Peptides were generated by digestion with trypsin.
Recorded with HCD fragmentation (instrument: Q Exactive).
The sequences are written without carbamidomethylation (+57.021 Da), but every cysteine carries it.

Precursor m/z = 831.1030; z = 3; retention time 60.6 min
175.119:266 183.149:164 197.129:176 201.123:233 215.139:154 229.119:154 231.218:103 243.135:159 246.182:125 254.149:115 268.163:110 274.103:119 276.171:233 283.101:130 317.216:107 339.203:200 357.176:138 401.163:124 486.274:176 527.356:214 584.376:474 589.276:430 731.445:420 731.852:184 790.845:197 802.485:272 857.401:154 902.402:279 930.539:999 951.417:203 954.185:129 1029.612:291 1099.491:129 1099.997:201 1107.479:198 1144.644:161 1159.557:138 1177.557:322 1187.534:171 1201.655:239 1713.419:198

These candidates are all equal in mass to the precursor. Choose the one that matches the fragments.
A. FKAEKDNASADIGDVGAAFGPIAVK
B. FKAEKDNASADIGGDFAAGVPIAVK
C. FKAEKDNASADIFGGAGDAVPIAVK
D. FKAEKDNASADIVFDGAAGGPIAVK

Chosen: A (FKAEKDNASADIGDVGAAFGPIAVK).

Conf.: 0.99
Assigned peaks: 246.182 -> y2; 317.216 -> y3; 527.356 -> y5; 584.376 -> y6; 731.445 -> y7; 802.485 -> y8; 930.539 -> y10; 1029.612 -> y11; 1144.644 -> y12; 1201.655 -> y13; 276.171 -> b2; 1177.557 -> b11; 589.276 -> b11^2; 731.852 -> b14^2; 1159.557 -> b11-18; 201.123 -> int(DI-28); 229.119 -> int(DI); 268.163 -> int(GPI); 274.103 -> int(SAD); 339.203 -> int(GPIA); 357.176 -> int(ADIG)